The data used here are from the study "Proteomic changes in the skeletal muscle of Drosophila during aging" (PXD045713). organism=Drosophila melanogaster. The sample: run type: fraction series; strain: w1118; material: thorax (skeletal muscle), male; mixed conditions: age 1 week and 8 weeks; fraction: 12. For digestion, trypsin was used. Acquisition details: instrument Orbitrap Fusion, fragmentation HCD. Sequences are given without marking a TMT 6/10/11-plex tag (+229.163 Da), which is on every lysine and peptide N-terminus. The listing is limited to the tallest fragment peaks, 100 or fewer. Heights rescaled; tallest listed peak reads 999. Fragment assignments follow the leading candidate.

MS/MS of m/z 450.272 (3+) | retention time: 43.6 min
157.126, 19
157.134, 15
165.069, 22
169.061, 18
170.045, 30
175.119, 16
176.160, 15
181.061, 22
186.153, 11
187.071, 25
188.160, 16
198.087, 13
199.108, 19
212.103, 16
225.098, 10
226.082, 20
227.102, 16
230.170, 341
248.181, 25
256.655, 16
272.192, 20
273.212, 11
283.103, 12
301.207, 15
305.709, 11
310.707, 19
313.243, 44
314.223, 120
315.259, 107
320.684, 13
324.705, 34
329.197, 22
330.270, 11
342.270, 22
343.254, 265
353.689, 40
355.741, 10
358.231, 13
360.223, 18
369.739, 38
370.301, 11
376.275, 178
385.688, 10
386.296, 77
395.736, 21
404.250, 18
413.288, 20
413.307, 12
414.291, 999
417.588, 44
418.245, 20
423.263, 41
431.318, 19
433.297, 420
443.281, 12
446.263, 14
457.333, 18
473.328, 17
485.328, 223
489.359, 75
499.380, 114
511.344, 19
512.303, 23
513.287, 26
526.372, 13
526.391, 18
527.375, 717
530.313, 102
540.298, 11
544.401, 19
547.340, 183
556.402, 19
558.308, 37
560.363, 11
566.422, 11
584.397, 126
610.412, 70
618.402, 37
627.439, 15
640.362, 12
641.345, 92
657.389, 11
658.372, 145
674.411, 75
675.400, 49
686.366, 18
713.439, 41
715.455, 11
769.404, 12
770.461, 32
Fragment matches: 230.170: tag ion, 315.259: a1, 343.254: b1, 376.275: y1, 386.296: a2, 414.291: b2, 433.297: y2, 499.380: a3, 527.375: b3, 530.313: y3-17, 547.340: y3, 610.412: b4-64, 657.389: y4-18, 658.372: y4-17, 674.411: b4, 675.400: y4
Candidate sequences: {"IAIM(ox)QNGK": "99%"}
Calculated monoisotopic mass: 1347.7950 Da; Explained intensity: 66%; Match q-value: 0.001; Measured neutral mass: 1347.794 Da; Stretches of unproven order: none